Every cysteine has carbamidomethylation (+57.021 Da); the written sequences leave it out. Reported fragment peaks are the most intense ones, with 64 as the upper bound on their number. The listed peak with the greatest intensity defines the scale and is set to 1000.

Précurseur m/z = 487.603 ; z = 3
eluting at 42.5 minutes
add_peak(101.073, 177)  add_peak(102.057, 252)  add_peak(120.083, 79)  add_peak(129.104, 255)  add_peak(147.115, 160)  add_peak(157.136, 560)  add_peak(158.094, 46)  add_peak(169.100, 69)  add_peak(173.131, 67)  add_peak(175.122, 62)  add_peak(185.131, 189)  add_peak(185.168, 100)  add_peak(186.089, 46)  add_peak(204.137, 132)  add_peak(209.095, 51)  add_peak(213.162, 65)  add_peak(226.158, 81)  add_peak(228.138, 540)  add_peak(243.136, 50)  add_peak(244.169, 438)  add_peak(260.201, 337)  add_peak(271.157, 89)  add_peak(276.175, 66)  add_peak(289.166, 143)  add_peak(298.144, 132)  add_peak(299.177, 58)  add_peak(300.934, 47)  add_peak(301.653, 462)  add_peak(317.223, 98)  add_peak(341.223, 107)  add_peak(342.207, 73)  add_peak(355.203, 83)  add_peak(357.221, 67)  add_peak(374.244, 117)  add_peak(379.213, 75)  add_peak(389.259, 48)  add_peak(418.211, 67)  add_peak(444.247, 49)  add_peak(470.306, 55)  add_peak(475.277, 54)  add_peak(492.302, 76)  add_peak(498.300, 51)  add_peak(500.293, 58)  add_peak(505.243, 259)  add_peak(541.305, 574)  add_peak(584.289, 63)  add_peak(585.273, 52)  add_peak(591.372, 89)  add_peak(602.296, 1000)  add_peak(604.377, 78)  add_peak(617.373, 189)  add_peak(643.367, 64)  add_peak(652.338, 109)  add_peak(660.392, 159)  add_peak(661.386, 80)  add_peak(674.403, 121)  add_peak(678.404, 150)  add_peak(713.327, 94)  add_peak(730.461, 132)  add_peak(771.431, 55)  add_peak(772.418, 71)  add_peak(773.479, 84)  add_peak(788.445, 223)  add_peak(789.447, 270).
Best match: FKIVEIEPSENR (confident, 99%)
Molecular formula: C65H105N17O21 | Backbone bonds with an ion: 9 of 11 | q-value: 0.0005 | Observed mass: 1459.787 Da | Residues whose order the peaks leave open: F1-K2, V4-E5
Ion assignments: [(175.122, "y1"), (289.166, "y2"), (418.211, "y3"), (505.243, "y4"), (602.296, "y5"), (301.653, "y5^2"), (276.175, "b2"), (389.259, "b3"), (617.373, "b5"), (730.461, "b6"), (158.094, "y1-NH3"), (271.157, "y2-H2O"), (584.289, "y5-H2O"), (585.273, "y5-NH3"), (713.327, "y6-H2O"), (357.221, "b6-NH3^2"), (342.207, "int(IVE)"), (470.306, "int(KIVE)"), (102.057, "imm E"), (120.083, "imm F")]

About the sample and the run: Recorded for this sample: material: bacterial cells; medium: meat simulation medium; time: exponential growth phase. The peptides come from proteins digested with trypsin. Precursors were fragmented using HCD; instrument: Q Exactive HF-X.